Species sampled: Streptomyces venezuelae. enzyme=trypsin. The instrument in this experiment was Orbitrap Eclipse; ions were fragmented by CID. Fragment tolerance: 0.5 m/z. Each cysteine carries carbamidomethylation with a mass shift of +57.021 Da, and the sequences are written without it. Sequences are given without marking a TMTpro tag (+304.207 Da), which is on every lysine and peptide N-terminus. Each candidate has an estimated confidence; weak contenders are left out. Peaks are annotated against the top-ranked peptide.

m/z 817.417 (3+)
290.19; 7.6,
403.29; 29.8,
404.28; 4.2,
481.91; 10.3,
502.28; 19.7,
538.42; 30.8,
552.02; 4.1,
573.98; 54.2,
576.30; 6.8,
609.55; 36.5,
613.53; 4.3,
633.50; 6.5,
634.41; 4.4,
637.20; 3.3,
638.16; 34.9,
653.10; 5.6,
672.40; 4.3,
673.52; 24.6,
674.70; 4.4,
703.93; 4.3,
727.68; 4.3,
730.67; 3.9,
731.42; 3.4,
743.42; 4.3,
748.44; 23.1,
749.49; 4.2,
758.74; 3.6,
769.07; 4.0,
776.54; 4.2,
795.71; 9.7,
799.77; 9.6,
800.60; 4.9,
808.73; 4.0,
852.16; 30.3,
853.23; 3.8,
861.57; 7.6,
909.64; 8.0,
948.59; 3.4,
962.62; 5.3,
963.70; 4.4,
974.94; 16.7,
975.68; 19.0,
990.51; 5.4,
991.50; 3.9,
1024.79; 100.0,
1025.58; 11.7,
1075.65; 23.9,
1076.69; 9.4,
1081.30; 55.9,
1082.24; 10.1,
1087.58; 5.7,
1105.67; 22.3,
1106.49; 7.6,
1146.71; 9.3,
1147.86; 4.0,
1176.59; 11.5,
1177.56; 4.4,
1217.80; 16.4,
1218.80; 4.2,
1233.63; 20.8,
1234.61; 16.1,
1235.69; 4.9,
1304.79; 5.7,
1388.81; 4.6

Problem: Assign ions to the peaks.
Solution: y2 290.19, y3 403.29, y3 iso1 404.28, b7++ 481.91, y4 502.28, b8++ 538.42, b9++ 573.98, b10++ 609.55, y5 633.50, b11++ 638.16, y12++ 653.10, b12++ 673.52, y6 748.44, y6 iso1 749.49, b5 776.54, b14++ 795.71, b15++ 852.16, y7 861.57, b16++ 909.64, b7 962.62, b17++ 974.94, y8 990.51, y8 iso1 991.50, b18++ 1024.79, b8 1075.65, b8 iso1 1076.69, b19++ 1081.30, y9-H2O 1087.58, y9 1105.67, y9 iso1 1106.49, b9 1146.71, b9 iso1 1147.86, y10 1176.59, y10 iso1 1177.56, b10 1217.80, b10 iso1 1218.80, y11 1233.63, y11 iso1 1234.61, y12 1304.79

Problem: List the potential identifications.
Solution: LADTADAIAAGADEIDMVIDR (0.99)

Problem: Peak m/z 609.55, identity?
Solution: At m/z 609.55: b10++, corresponding to the first 10 residues (LADTADAIAA), charge 2+.